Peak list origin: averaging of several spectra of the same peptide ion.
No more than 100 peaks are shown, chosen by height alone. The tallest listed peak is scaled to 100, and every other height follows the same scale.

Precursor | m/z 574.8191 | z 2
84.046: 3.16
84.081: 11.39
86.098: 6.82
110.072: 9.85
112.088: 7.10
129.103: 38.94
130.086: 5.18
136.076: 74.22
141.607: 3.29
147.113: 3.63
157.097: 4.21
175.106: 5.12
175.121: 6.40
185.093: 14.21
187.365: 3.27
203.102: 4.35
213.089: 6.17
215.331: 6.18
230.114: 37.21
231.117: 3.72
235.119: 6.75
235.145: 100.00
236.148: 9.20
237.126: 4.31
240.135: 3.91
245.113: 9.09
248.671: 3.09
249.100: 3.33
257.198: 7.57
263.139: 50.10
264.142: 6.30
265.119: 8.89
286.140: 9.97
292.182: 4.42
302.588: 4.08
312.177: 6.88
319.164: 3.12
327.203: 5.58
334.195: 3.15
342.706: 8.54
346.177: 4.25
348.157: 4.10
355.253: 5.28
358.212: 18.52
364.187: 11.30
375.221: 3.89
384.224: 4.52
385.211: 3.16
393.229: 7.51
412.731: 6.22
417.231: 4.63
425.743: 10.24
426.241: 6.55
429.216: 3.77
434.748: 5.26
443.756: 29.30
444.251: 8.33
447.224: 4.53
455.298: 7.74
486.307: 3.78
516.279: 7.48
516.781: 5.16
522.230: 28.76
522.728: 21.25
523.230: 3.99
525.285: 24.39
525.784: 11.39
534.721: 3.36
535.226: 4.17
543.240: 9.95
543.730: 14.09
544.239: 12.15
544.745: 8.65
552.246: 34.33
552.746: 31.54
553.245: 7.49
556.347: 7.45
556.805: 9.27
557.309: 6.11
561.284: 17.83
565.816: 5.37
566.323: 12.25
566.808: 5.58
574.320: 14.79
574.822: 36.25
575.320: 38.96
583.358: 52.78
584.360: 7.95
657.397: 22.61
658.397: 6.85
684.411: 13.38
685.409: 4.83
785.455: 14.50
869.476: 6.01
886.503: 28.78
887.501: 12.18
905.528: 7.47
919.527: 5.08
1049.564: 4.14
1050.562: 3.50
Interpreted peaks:
m/z 230.114: y2
m/z 358.212: y3
m/z 486.307: y4
m/z 583.358: y5
m/z 292.182: y5 2+
m/z 684.411: y6
m/z 342.706: y6 2+
m/z 785.455: y7
m/z 393.229: y7 2+
m/z 886.503: y8
m/z 443.756: y8 2+
m/z 1049.564: y9
m/z 525.285: y9 2+
m/z 263.139: b2
m/z 364.187: b3
m/z 919.527: b8
m/z 213.089: y2-NH3
m/z 334.195: y6-NH3 2+
m/z 384.224: y7-H2O 2+
m/z 869.476: y8-NH3
m/z 434.748: y8-H2O 2+
m/z 516.279: y9-H2O 2+
m/z 346.177: b3-H2O
m/z 447.224: b4-H2O
m/z 235.145: a2
m/z 565.816: prec-H2O 2+
m/z 574.822: prec 2+
m/z 175.106: int TT-CO
m/z 185.093: int TT-H2O
m/z 203.102: int TT
m/z 237.126: int YT-CO
m/z 257.198: int KK
m/z 265.119: int YT
m/z 327.203: int TPK
m/z 455.298: int TPKK
m/z 84.081: imm. K-NH3
m/z 136.076: imm. Y
m/z 231.117: y2 isotope
m/z 236.148: a2 isotope
m/z 264.142: b2 isotope
m/z 444.251: y8 2+ isotope
m/z 516.781: y9-H2O 2+ isotope
m/z 525.784: y9 2+ isotope
m/z 575.320: prec 2+ isotope
m/z 584.360: y5 isotope
m/z 685.409: y6 isotope
m/z 887.501: y8 isotope
m/z 1050.562: y9 isotope
First choice: VYTTTPKKPN - high, 99%
Matched intensity: 61% | Bonds covered: 8 of 9 | Protein match: Small ribosomal subunit protein uS12 (rpsL, P0A7S3) | Protein positions: 37-46 | Order not shown by the fragments: P9-N10

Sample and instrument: The sample analysed here came from Escherichia coli. Precursor fragmentation: HCD.